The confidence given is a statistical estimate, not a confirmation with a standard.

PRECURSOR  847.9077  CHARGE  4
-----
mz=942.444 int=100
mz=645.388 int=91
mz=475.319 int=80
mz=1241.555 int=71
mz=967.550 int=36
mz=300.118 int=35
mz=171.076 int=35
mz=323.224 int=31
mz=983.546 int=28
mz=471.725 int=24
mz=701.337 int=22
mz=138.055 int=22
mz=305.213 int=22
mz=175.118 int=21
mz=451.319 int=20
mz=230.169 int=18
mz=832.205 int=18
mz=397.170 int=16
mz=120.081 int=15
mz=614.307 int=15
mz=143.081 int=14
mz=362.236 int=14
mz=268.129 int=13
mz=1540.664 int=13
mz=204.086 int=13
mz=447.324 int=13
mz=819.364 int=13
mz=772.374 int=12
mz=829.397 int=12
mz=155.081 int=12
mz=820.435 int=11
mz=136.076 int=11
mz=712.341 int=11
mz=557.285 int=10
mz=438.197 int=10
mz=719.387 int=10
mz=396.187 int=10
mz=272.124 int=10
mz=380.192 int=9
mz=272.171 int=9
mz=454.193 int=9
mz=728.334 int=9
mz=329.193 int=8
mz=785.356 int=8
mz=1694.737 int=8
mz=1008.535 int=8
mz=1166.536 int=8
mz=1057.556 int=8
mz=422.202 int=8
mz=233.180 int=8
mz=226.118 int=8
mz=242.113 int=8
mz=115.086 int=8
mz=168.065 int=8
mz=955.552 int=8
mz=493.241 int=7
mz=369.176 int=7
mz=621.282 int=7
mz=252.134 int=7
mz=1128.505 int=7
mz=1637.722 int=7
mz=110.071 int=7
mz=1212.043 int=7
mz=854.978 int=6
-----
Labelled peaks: y1 +R (175.12), y2 +P (272.17), y3 +G (329.19), y5 +PM (557.29), y6 +G (614.31), y7 +S (701.34), y8 +A (772.37), y9 +G (829.40), y10 +P(+15.99) (942.44), y10++ (471.73), y12 +GE (1128.51), y13 +P(+15.99) (1241.56), y13++ (621.28), y16 +P(+15.99)GE (1540.66), y17 +P (1637.72), y17++ (819.36), y18 +G (1694.74), b1 +(+304.21)-G (362.24), b2 +L (475.32), b4 +P(+15.99)G (645.39), b8 (967.55), a2 (447.32), int(P(+15.99)G-CO) (143.08), int(GP) (155.08), int(P(+15.99)G) (171.08), int(PQ) (226.12), int(GAP(+15.99)) (242.11), int(GPP) (252.13), int(P(+15.99)GP) (268.13), int(P(+15.99)GE) (300.12), int(P(+15.99)GPQ) (396.19), int(PP(+15.99)GE) (397.17), int(P(+15.99)GPPG) (422.20), int(P(+15.99)GPPGA) (493.24), Imm-F (120.08), whole tag (305.21)
Peptide call: (+304.21)-GLP(+15.99)GPPGAP(+15.99)GPQGFQGPP(+15.99)GEP(+15.99)GEP(+15.99)GASGPMGPR
Confidence: uncertain
Could also be: (+304.21)-GLP(+15.99)GPP(+15.99)GAPGPQGFQGPP(+15.99)GEP(+15.99)GEP(+15.99)GASGPMGPR, outside chance
Too few site-determining ions to place the modification firmly.

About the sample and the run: Species: Homo sapiens. Peptides were generated by digestion with trypsin. The instrument in this experiment was Orbitrap Exploris 480; ions were fragmented by HCD.